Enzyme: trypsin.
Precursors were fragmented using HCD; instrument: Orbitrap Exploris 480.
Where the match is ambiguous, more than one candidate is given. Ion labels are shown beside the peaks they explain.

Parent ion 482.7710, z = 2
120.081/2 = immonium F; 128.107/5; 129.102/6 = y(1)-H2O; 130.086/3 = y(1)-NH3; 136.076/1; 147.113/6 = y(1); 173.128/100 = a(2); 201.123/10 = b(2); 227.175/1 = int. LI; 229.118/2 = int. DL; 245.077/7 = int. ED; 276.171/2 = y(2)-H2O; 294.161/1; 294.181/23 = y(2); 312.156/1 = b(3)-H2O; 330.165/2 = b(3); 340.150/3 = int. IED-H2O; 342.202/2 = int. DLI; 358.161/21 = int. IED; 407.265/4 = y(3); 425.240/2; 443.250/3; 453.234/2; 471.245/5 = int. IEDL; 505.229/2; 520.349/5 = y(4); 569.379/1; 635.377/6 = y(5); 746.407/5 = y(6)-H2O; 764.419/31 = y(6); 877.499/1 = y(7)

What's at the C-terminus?
Lysine (K).

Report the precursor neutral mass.
The expression (m/z − 1.00728) × 2 evaluates to 963.527 Da.

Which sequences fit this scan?
SIEDLIFK
Match probability: 0.99

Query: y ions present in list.
y1, y2, y3, y4, y5, y6 and y7.

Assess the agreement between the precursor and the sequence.
The computed m/z is 482.7711; the error is therefore -0.3 ppm.